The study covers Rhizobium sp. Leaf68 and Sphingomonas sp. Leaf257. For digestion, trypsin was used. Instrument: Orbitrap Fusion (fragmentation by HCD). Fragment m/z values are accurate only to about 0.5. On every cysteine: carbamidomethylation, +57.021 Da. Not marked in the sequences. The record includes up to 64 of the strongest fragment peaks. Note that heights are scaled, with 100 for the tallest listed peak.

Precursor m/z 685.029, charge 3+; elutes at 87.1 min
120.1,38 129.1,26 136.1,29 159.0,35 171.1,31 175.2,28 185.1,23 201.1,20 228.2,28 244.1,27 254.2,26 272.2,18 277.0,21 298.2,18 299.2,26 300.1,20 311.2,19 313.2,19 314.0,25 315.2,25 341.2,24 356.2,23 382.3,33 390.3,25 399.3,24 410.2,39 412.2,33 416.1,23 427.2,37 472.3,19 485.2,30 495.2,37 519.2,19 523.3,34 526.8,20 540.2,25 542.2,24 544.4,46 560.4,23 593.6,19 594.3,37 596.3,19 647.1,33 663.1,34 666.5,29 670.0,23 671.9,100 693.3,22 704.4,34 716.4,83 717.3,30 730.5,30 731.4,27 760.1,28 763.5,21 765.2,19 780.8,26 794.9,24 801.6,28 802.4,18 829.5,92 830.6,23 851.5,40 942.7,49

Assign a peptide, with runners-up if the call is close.
GAVLAVTVPAEDEAWQLQR
P(correct): 99%

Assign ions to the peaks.
671.9  y(11)++
544.4  y(4)+
159.0  Imm-W
523.3  y(8)++
412.2  b(5)+
730.5  y(5)+
801.6  y(6)+
175.2  y(1)+
228.2  b(3)+
129.1  b(2)+
341.2  b(4)+
399.3  y(3)-NH3+
416.1  y(3)+
802.4  y(6)+ iso1

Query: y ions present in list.
y1, y3, y4, y5, y6, y8 and y11.